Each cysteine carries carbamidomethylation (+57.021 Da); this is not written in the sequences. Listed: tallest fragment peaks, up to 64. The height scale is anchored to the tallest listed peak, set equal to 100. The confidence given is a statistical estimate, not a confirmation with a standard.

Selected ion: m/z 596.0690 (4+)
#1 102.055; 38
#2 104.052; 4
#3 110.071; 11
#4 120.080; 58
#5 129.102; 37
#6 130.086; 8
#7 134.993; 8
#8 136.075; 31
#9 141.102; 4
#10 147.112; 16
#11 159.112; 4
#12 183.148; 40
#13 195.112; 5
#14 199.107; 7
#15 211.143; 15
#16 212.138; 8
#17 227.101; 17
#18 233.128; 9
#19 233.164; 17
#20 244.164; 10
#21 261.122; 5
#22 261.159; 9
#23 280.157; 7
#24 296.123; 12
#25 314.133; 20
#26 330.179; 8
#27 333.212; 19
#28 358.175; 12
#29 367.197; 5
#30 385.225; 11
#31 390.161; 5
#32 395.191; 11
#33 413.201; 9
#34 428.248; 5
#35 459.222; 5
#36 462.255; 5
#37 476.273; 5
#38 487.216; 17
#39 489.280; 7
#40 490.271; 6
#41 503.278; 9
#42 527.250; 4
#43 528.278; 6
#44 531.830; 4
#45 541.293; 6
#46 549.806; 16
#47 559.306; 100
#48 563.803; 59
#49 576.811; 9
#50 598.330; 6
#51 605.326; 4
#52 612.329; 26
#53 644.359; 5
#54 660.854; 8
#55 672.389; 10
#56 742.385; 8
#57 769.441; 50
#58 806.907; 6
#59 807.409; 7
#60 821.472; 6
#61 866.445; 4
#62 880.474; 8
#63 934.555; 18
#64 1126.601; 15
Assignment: FLEHKGPVFAPPYEPLPESVK, probability 99%
Mods: none
Chemical formula: C115H169N25O30
Calculated mass: 2380.2467 Da
Bonds covered: 11 of 20
Protein match: DNA topoisomerase 1 (Top1, Q04750)
Measured neutral mass: 2380.247 Da
Stretches of unproven order: F1-L2, E3-A10, S19-V20
Ion assignments: 147.112 (y1), 333.212 (y3), 462.255 (y4), 559.306 (y5), 280.157 (y5 2+), 672.389 (y6), 769.441 (y7), 385.225 (y7 2+), 261.159 (b2), 1126.601 (b10), 563.803 (b10 2+), 612.329 (b11 2+), 660.854 (b12 2+), 742.385 (b13 2+), 806.907 (b14 2+), 129.102 (y1-H2O), 130.086 (y1-NH3), 541.293 (y5-H2O), 880.474 (y8-H2O), 233.164 (a2), 183.148 (PL-CO internal), 195.112 (PP internal), 199.107 (EP-CO internal), 211.143 (PL internal), 227.101 (EP internal), 233.128 (PY-CO internal), 261.122 (PY internal), 296.123 (PES-H2O internal), 314.133 (PES internal), 358.175 (PPY internal), 390.161 (PYE internal), 413.201 (PESV internal), 487.216 (PPYE internal), 102.055 (immonium E), 110.071 (immonium H), 120.080 (immonium F), 136.075 (immonium Y), 807.409 (b14 2+ iso1)

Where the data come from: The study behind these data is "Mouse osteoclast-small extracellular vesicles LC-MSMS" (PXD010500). The sample originates from Mus musculus. Experimental condition: strain: RAW264.7; material: small extracellular vesicles from maturing osteoclasts; treatment: RANKL 100 ng/mL and M-CSF 10 ng/mL; medium: alpha-MEM with 10% FBS; extract: 100,000 g pellet, tryptic digest. Protease used: trypsin. Instrument used: Q Exactive.